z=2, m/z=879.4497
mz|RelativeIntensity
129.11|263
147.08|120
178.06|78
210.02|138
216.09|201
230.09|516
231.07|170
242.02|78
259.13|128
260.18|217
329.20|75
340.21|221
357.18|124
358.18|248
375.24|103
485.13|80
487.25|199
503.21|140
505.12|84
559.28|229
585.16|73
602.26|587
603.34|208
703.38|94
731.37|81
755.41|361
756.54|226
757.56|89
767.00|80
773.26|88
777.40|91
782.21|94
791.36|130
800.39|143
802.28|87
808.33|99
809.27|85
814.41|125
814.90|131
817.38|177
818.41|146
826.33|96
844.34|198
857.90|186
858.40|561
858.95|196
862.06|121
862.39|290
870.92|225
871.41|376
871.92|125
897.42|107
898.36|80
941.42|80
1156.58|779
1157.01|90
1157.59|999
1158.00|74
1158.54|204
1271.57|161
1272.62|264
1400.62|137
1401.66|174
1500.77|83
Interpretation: [+43.0058]-SKVEDPEINSIQDIK
Estimated confidence: 0.80
Fragment matches:
  129.11 y1-H2O
  147.08 y1
  242.02 b2-NH3
  259.13 b2
  260.18 y2
  340.21 b3-H2O
  357.18 y3-H2O
  358.18 b3
  375.24 y3
  485.13 y4-H2O
  487.25 b4
  503.21 y4
  585.16 b5-NH3
  602.26 b5
  603.34 b5 M+1
  703.38 y6
  800.39 y7-NH3 or a7
  814.90 y14++
  817.38 y7
  871.41 precursor-NH3++
  941.42 b8
  1156.58 y10
  1271.57 y11
  1400.62 y12

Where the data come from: Organism: Homo sapiens. Peptides were produced with trypsin as the protease. The fragmentation method was HCD, and the measurements were made on Orbitrap Fusion Lumos. Fragment m/z values are accurate only to about 0.5.